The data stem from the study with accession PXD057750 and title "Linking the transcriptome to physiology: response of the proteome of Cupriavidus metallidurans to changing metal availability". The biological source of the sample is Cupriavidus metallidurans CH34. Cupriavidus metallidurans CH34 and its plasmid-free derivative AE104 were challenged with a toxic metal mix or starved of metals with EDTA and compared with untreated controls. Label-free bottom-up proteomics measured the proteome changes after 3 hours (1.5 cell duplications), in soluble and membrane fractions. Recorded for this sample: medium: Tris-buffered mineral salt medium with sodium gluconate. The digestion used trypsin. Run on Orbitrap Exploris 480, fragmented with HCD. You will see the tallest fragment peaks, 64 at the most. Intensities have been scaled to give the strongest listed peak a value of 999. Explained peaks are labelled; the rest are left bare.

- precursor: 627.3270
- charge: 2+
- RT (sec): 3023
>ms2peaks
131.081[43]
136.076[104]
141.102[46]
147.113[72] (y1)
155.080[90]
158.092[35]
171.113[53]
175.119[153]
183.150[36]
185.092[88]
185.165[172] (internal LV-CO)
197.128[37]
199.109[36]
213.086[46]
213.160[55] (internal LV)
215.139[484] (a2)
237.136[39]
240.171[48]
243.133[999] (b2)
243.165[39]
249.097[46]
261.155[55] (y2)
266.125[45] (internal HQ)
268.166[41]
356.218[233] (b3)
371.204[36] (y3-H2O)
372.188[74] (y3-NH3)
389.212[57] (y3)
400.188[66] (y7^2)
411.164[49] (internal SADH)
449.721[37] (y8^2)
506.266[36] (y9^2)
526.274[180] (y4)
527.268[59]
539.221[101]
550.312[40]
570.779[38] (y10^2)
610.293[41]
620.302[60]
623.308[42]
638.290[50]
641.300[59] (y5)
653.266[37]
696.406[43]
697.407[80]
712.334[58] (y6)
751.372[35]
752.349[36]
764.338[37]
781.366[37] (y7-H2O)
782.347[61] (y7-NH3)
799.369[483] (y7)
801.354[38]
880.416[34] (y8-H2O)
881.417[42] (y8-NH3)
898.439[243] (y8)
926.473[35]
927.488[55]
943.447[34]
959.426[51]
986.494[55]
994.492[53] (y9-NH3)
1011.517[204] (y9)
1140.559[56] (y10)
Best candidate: IELVSADHQNK [firm, 99%]
PTMs: none
Error: -1.4 ppm
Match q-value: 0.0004
Protein match: ABC-type transporter, periplasmic component (Rmet_3518, Q1LHI6)
Position in protein: 71-81
Organism: Cupriavidus metallidurans
Observed mass: 1252.639 Da
Specificity: one end was not made by the enzyme